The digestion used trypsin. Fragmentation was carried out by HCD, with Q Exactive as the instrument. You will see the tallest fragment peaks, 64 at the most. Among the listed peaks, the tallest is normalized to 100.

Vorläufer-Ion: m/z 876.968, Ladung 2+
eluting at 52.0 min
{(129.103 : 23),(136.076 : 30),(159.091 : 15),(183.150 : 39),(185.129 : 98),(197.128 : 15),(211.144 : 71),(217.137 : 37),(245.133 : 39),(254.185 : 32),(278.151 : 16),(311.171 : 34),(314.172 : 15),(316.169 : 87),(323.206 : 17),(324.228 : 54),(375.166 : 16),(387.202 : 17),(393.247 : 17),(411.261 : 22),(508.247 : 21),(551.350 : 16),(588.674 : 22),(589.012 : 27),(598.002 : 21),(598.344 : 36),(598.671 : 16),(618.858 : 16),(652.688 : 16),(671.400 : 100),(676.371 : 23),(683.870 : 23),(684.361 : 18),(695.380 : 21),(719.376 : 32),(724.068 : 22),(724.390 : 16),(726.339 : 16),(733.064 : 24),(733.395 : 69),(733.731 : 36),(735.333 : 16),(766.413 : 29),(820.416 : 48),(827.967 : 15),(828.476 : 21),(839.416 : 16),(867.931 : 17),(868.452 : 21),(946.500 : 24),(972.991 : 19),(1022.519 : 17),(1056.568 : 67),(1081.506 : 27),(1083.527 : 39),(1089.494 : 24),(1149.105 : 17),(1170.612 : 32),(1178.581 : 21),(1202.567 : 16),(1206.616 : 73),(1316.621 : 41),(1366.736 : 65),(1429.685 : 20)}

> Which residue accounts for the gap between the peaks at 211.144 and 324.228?
Gap: 113.084 | Match: leucine or isoleucine (L/I) | Residue mass: 113.084

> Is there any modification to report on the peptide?
No, none to report.

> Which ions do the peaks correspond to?
y2 = 278.151; y4 = 508.247; y9 = 1089.494; y10 = 1202.567; y11 = 1316.621; y12 = 1429.685; y14++ = 820.416; b2 = 211.144; b3 = 324.228; b5 = 551.350; y1-H2O = 129.103; a2 = 183.150; parent-NH3++ = 868.452

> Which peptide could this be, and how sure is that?
LPLLNLTDEHVTEMK [strong]

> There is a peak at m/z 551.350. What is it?
Ion b5 is the peak at m/z 551.350: the first 5 residues (LPLLN), charge 1+.

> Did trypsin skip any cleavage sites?
Missed sites: 0.

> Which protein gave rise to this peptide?
N-acetylneuraminate lyase (PSYICH_LOCUS7811, A0A9P0CSU4), residues 279 to 293.

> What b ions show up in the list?
b2, b3 and b5.